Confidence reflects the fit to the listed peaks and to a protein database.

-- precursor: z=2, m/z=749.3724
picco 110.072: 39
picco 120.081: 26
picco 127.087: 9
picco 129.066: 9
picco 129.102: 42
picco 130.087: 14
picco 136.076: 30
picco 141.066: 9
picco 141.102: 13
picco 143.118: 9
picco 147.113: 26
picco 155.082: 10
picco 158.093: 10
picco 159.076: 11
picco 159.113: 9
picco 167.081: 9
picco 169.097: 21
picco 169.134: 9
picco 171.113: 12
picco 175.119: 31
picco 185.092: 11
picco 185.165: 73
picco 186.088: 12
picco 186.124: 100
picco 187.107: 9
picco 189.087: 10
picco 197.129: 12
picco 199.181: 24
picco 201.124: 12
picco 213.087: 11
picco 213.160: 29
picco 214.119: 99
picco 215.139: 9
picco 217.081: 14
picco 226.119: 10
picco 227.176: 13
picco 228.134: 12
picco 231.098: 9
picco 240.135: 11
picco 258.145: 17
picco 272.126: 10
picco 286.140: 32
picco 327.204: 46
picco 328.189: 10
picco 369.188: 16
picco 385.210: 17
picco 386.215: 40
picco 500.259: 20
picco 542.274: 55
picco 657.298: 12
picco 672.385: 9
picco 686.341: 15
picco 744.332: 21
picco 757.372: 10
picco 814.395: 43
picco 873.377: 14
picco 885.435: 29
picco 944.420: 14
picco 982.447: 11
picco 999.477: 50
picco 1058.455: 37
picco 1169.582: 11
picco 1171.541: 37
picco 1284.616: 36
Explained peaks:
- a2, 186.124
- b2, 214.119
- y4, 542.274
- b3, 327.204
- y9, 1058.455
- y10, 1171.541
- y11, 1284.616
- y1, 175.119
- Y immonium, 136.076
- F immonium, 120.081
- y6, 744.332
- y7, 873.377
- y8, 944.420
- y5, 657.298
- y1-NH3, 158.093
Match: NVIINAESN(+0.98)GFYR
Estimated confidence: 0.99
Not ruled out: none found
PTMs: deamidation on N9
Calculated monoisotopic mass: 1496.7260 Da
Error: +2.9 ppm
Protein match: Aminopeptidase (anp-1, Q22317)
Protein positions: 631-643
Organism: Caenorhabditis elegans
Residues the ladder does not order: N1-V2, G10-Y12

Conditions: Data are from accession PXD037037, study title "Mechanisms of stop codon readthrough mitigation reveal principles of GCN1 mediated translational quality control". Species in the dataset: Caenorhabditis elegans and Homo sapiens. The proteins were cleaved with trypsin. The instrument was Q Exactive HF, and the fragmentation method was HCD.